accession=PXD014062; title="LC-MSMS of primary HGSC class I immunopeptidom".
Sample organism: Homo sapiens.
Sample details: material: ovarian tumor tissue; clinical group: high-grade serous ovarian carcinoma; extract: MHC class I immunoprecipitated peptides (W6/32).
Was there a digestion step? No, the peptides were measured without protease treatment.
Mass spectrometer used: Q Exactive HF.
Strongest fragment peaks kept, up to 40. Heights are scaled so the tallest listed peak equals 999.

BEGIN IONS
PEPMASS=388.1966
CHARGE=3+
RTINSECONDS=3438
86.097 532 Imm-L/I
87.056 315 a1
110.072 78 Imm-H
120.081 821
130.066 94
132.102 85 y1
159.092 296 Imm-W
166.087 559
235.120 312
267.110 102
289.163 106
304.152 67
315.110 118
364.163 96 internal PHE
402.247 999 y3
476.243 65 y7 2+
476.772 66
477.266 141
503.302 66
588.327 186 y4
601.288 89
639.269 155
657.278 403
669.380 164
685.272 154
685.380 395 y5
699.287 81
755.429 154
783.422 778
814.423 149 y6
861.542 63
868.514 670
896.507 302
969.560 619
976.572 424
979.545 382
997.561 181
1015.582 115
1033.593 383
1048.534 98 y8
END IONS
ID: NPHEPWNRL
Chance of being right: 99%
Modified residues: none | Error: +0.0 ppm | Explained intensity: 30% | Protein match: Autism susceptibility gene 2 protein (AUTS2, Q8WXX7) | Observed mass: 1161.568 Da
Likely interfering peptide: RQLDRNLTF, charge 3, m/z 388.22; its peaks: 166.087 (y1), 669.380 (b5), 783.422 (b6), 896.507 (b7), 997.561 (b8)